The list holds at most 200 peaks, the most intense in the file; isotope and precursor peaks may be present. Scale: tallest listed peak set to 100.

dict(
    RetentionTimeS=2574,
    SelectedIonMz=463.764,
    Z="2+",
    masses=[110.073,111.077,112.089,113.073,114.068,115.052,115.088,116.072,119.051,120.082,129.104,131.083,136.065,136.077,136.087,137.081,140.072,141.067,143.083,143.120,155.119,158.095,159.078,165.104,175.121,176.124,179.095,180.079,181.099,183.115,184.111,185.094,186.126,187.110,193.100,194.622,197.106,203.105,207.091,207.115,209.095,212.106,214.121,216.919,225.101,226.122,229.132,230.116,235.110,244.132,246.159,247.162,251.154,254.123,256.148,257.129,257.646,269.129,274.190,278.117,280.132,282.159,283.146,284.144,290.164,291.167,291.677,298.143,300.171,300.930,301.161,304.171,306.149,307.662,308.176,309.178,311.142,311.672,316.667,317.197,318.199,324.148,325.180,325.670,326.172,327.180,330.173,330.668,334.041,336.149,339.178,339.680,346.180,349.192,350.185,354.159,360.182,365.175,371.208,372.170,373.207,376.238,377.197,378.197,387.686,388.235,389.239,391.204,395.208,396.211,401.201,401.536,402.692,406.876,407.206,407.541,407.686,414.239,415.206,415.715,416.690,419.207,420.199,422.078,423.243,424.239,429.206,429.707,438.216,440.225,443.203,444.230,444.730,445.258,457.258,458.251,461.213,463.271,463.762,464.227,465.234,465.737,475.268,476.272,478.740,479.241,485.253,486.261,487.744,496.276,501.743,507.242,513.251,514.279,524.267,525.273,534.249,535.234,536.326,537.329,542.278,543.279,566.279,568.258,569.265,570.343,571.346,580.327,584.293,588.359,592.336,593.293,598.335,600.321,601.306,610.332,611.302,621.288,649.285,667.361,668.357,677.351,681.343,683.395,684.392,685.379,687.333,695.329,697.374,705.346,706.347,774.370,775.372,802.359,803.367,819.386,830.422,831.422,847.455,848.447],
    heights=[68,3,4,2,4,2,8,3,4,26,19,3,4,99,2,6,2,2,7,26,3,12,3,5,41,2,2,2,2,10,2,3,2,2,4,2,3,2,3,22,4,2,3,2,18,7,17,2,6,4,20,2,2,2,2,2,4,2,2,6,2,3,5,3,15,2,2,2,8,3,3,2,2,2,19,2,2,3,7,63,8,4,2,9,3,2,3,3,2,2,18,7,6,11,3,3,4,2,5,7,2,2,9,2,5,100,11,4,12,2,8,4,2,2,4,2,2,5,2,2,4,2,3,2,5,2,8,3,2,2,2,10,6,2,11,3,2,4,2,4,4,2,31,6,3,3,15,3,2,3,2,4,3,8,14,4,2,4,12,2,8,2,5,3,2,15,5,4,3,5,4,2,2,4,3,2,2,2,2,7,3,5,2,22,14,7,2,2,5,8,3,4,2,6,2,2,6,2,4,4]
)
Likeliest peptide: DKFLTFR
Confidence: medium, 75%
Assigned peaks:
- 112.089: immonium R-NH3
- 120.082: immonium F
- 158.095: y1-NH3+
- 175.121: y1+
- 176.124: y1+ M+1
- 226.122: b2-H2O+
- 244.132: b2+
- 391.204: b3+
- 423.243: y3+
- 463.762: p++
- 536.326: y4+
- 537.329: y4+ M+1
- 683.395: y5+

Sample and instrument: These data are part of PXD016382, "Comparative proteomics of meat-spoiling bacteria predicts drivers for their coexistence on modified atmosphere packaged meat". Recorded for this sample: material: bacterial cells; medium: meat simulation medium; time: exponential growth phase. The peptides come from proteins digested with trypsin. Fragmentation by HCD; spectra measured on Q Exactive HF-X.